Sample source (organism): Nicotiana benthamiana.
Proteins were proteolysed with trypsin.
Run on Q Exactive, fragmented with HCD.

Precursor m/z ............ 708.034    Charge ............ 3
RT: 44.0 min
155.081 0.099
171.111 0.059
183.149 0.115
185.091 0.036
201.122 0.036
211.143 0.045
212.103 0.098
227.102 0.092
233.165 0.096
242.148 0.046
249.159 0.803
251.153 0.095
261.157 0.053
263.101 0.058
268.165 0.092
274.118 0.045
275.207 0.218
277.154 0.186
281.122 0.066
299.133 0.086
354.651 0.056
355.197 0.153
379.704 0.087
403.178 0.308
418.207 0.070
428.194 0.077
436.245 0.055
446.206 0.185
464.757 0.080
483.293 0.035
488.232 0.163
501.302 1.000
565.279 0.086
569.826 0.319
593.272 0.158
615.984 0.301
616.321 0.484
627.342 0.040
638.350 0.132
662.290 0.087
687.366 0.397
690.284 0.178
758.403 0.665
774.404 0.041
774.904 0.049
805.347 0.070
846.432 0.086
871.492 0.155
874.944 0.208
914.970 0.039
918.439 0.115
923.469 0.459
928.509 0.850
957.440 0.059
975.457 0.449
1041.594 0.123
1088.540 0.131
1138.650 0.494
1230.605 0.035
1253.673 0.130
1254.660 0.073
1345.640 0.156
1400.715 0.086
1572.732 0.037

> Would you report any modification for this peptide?
No, nothing to report.

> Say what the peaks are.
y2 at 275.207 | y4 at 501.302 | y4++ at 251.153 | y5 at 616.321 | y6 at 687.366 | y7 at 758.403 | y7++ at 379.704 | y8 at 871.492 | y8++ at 436.245 | y9 at 928.509 | y9++ at 464.757 | y10 at 1041.594 | y11 at 1138.650 | y11++ at 569.826 | y12 at 1253.673 | y12++ at 627.342 | y14++ at 774.404 | y16++ at 846.432 | y17++ at 874.944 | y18++ at 923.469 | y18+++ at 615.984 | b2 at 277.154 | y4-H2O at 483.293 | y4-H2O++ at 242.148 | a2 at 249.159 | internal PG at 155.081 | internal LG at 171.111 | internal PL-CO at 183.149 | internal PL at 211.143 | internal PGG at 212.103 | internal PE at 227.102 | internal FD at 263.101 | internal PLG at 268.165 | internal PGGS at 299.133 | internal PEK at 355.197 | internal PGGSF at 446.206 | internal PGGSFF at 593.272 | y14++ isotope at 774.904

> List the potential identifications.
LYPGGSFFDPLGLAADPEKK
Conf.: firm